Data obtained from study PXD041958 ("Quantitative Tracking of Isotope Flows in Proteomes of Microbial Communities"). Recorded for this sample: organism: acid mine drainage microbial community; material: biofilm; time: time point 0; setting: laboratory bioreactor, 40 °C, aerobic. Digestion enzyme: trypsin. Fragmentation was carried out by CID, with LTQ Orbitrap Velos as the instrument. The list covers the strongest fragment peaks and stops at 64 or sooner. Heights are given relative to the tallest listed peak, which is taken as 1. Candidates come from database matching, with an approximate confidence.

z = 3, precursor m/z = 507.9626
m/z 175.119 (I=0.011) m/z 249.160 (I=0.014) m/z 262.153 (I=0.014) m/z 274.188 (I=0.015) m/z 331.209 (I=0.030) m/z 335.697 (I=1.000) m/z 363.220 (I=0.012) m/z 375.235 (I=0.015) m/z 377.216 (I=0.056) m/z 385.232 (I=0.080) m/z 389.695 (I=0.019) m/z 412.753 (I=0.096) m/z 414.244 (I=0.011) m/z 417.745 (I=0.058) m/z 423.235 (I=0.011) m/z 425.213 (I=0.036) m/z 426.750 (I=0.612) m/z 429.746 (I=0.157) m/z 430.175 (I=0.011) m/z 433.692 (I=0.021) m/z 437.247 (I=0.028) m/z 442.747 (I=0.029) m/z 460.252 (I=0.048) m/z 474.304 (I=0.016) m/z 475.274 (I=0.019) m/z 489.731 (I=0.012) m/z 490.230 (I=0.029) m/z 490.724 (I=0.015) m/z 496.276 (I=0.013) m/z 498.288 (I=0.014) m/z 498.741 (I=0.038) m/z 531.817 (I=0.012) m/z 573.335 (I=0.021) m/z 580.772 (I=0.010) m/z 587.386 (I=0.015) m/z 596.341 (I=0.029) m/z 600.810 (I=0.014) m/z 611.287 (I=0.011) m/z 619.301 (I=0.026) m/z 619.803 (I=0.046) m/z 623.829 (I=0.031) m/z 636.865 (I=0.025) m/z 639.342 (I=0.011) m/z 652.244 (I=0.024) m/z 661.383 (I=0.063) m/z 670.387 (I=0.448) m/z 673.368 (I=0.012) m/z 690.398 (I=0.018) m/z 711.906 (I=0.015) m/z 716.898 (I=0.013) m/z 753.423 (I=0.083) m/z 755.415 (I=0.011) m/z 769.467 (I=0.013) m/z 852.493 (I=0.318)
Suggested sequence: VTGREPLVPLEGVR
Confidence in the match: 99%
PTMs: none
Chemical formula: C67H116N20O20
Calculated monoisotopic mass: 1520.8675 Da
Precursor error: -1.0 ppm
Backbone bonds with an ion: 10 of 13
Order taken from the database: G3-R4, E5-L7
Assignments: y1 = 175.119 | y2 = 274.188 | y3 = 331.209 | y6++ = 335.697 | b7++ = 377.216 | y7++ = 385.232 | b4 = 414.244 | b8-H2O++ = 417.745 | b8++ = 426.750 | y4 = 460.252 | b9++ = 475.274 | internal-PLEGV = 496.276 | b10++ = 531.817 | y5 = 573.335 | b11++ = 596.341 | y12++ = 661.383 | y6 = 670.387 | y13++ = 711.906 | b7 = 753.423 | b8 = 852.493